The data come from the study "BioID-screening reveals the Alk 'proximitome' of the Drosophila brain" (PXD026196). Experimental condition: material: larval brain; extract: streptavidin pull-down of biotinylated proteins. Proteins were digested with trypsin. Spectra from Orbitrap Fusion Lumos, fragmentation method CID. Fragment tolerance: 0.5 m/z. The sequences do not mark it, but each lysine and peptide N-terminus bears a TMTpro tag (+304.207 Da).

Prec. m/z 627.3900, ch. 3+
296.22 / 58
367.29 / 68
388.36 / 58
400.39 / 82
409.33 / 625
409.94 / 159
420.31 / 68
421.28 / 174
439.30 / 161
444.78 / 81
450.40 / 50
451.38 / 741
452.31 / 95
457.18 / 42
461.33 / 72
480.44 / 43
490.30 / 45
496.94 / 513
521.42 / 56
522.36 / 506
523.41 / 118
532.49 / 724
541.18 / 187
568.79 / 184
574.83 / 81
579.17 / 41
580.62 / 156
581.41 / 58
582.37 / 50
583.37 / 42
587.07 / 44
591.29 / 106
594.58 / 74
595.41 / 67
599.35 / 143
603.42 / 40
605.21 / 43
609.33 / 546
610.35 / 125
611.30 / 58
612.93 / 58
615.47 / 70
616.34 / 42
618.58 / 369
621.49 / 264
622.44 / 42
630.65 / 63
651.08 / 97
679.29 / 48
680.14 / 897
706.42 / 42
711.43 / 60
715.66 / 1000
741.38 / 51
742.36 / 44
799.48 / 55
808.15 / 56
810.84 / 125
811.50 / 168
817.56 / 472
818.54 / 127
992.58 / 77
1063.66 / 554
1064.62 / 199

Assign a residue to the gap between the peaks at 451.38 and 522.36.
Measured gap 70.98 versus residue mass 71.04: a match to alanine (A).

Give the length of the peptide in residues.
Residues: 13.

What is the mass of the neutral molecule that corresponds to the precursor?
Multiplying (m/z − 1.00728) by 3 gives a neutral mass of 1879.148 Da.

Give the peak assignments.
451.38 y1
522.36 y2
621.49 y3
817.56 y5
409.33 y5²⁺
444.78 y6²⁺
480.44 y7²⁺
711.43 b4
461.33 b6²⁺
992.58 b7
496.94 b7²⁺
1063.66 b8
532.49 b8²⁺
680.14 b11²⁺
715.66 b12²⁺
603.42 y3-H2O
521.42 b2-H2O
452.31 y1 iso1
523.41 y2 iso1
622.44 y3 iso1
818.54 y5 iso1
1064.62 b8 iso1

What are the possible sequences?
YAATPLAAPVVAK (0.99)

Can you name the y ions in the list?
y1, y2, y3, y5, y6 and y7.